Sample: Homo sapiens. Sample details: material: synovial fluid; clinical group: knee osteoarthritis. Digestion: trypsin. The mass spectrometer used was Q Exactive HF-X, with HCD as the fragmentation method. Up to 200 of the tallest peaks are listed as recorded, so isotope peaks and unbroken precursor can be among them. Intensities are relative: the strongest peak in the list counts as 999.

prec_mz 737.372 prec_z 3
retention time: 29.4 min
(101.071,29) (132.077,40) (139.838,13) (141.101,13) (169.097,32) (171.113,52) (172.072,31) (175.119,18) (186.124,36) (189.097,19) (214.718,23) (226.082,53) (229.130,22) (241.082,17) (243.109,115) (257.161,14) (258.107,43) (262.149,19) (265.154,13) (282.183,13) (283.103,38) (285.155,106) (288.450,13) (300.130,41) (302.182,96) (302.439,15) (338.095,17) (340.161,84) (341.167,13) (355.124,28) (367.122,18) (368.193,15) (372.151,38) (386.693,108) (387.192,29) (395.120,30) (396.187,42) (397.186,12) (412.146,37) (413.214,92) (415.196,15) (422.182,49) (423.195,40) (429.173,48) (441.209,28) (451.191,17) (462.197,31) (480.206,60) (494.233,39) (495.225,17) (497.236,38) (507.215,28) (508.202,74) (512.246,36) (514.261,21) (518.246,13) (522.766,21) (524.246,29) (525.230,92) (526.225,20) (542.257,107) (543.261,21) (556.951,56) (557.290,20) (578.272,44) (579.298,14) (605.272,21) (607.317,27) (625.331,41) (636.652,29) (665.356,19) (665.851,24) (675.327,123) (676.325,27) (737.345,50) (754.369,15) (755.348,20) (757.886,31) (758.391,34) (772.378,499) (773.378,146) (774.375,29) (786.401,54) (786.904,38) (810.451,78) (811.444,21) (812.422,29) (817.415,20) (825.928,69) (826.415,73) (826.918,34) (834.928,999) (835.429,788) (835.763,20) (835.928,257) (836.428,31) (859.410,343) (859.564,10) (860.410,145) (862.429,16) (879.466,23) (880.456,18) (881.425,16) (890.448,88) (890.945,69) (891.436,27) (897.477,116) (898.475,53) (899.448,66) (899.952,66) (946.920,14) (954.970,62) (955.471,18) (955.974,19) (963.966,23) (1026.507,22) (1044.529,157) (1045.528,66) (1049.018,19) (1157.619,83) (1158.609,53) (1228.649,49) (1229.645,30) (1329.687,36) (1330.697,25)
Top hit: LGNQEPGGQTALK[+57.0215]SPPGVC[+57.0215]SR (90%)
PTMs: carbamidomethylation on K13 and carbamidomethylation on C19; Share of listed intensity explained: 77%; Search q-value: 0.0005; From protein: Alpha-2-antiplasmin (SERPINF2, P08697); Residues: 52-72; Taxon: Homo sapiens; Observed mass: 2209.094 Da
Identified fragments: 175.12: y1, 262.15: y2, 422.18: y3, 578.27: y5, 675.33: y6, 772.38: y7, 386.69: y7++, 859.41: y8, 1044.53: y9, 522.77: y9++, 1157.62: y10, 1228.65: y11, 1329.69: y12, 665.36: y12++, 757.89: y14++, 786.40: y15++, 834.93: y16++, 899.45: y17++, 1049.02: y20++, 171.11: b2, 285.16: b3, 413.21: b4, 542.26: b5, 754.37: y7-H2O, 755.35: y7-NH3, 1026.51: y9-H2O, 825.93: y16-H2O++, 826.42: y16-NH3++, 890.45: y17-H2O++, 954.97: y18-NH3++, 396.19: b4-NH3, 524.25: b5-H2O, 525.23: b5-NH3, 257.16: a3, 514.26: a5, 172.07: internal GN, 243.11: internal NQ, 258.11: internal QE, 300.13: internal GNQ, 340.16: internal PGGQ, 372.15: internal NQE, 429.17: internal GNQE, 441.21: internal PGGQT, 512.25: internal PGGQTA, 101.07: Q immonium, 341.17: internal PGGQ isotope, 387.19: y7++ isotope, 543.26: b5 isotope, 676.33: y6 isotope, 758.39: y14++ isotope, 773.38: y7 isotope, 774.38: y7 2nd isotope, 786.90: y15++ isotope, 826.92: y16-NH3++ isotope, 835.43: y16++ isotope, 835.93: y16++ 2nd isotope, 836.43: y16++ 3rd isotope, 860.41: y8 isotope, 890.95: y17-H2O++ isotope, 899.95: y17++ isotope, 955.47: y18-NH3++ isotope, 955.97: y18-NH3++ 2nd isotope, 1045.53: y9 isotope, 1229.65: y11 isotope, 1330.70: y12 isotope